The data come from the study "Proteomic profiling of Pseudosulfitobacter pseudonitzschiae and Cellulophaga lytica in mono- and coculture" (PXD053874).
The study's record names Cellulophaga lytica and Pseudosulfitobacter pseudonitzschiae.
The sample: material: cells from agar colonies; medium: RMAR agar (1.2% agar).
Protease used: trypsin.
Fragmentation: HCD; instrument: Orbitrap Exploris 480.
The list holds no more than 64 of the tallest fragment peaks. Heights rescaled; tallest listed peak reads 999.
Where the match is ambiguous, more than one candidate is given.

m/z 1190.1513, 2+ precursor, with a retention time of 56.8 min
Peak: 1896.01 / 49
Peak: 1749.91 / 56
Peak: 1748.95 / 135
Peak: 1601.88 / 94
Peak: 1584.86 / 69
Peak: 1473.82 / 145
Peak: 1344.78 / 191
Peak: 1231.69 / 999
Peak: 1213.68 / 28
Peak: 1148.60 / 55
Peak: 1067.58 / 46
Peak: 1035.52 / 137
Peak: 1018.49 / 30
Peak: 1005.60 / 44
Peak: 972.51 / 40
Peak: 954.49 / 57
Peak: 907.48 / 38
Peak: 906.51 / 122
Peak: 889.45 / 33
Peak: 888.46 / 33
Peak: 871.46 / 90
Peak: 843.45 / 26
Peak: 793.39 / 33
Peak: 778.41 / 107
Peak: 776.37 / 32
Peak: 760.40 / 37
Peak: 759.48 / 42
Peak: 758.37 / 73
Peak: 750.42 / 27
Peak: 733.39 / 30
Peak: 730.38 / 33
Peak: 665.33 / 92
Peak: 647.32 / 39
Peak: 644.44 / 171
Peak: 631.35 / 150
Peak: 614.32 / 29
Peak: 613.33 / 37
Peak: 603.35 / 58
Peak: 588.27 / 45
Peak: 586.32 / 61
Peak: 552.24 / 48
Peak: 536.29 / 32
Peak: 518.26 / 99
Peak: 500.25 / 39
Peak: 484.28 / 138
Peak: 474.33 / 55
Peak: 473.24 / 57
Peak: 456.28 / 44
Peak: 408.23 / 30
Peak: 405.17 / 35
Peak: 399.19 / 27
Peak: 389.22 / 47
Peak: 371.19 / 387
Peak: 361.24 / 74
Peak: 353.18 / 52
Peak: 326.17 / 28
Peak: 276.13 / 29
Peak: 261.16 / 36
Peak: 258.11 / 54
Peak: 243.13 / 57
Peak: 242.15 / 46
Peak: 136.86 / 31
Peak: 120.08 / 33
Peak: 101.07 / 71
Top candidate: LEQLFFQEIPEVFDGLITIK - 0.99
Mods: none; Formula: C114H175N23O32; Monoisotopic mass: 2378.2774 Da; Intensity explained: 80%; Bond coverage: 12 of 19; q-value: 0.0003; Protein: Transcription termination/antitermination protein NusA (nusA, F0RCH8); Taxon: Cellulophaga lytica
Ions assigned:
1231.69 → y11
371.19 → b3
1344.78 → y12
644.44 → y6
631.35 → b5
1473.82 → y13
484.28 → b4
1035.52 → b8
1748.95 → y15
778.41 → b6
518.26 → internal EQLF
1601.88 → y14
361.24 → y3
101.07 → immonium Q
1584.86 → y14-NH3
603.35 → a5
243.13 → b2
473.24 → internal PEVF
1148.60 → b9
474.33 → y4
258.11 → internal EQ
353.18 → b3-H2O
1896.01 → y16
552.24 → internal FFQE
389.22 → internal QLF
242.15 → internal QL
588.27 → internal PEVFD
1005.60 → y9
456.28 → a4
760.40 → b6-H2O
613.33 → b5-H2O
261.16 → internal LF
405.17 → internal FQE
120.08 → immonium F
888.46 → b7-H2O
889.45 → b7-NH3
536.29 → internal QLFF
1018.49 → b8-NH3
408.23 → internal LFF
614.32 → b5-NH3
276.13 → internal FQ
326.17 → internal PEV
1213.68 → y11-H2O
750.42 → a6